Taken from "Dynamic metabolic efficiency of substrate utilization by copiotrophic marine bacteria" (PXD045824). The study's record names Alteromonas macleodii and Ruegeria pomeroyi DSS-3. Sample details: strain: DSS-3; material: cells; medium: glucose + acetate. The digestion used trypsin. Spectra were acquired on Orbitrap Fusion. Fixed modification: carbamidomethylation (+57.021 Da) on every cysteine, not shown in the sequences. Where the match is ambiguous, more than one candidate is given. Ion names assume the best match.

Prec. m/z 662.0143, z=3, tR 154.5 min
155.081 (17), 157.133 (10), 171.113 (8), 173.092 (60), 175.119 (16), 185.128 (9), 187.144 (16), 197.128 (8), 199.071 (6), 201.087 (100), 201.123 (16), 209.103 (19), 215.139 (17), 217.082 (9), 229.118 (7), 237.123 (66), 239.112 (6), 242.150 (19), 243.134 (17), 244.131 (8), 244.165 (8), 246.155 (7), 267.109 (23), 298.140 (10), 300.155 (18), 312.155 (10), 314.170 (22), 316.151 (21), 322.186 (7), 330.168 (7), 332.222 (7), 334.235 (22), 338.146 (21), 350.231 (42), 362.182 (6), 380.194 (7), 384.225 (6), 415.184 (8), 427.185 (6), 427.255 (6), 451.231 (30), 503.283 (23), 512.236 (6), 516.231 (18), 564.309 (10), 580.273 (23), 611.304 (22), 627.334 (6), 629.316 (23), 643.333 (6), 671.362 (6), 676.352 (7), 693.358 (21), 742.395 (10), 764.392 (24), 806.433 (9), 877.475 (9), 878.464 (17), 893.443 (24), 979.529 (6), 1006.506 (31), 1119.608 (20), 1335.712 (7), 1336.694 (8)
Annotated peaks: 173.092: a2 | 201.087: b2 | 237.123: y2 | 298.140: VDT-H2O internal | 300.155: b3 | 312.155: DTL-H2O internal | 314.170: IEA internal | 316.151: VDT internal | 322.186: LAH internal | 330.168: DTL internal | 338.146: AHE internal | 362.182: HEL-H2O internal | 380.194: HEL internal | 415.184: b4 | 427.255: LIEA internal | 451.231: ELAH internal | 516.231: b5 | 611.304: b6-H2O | 629.316: b6 | 742.395: b7
Sequence: AEVDTLIEALELAHELFA
Certainty: 90%
Close rivals: -
Modified residues: none
Molecular formula: C90H142N20O30
Theoretical neutral mass: 1983.0201 Da
Share of listed intensity explained: 44%
Bonds covered: 7 of 17
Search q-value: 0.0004
Source protein: Cysteine desulfurase (sufS, Q5LRV9)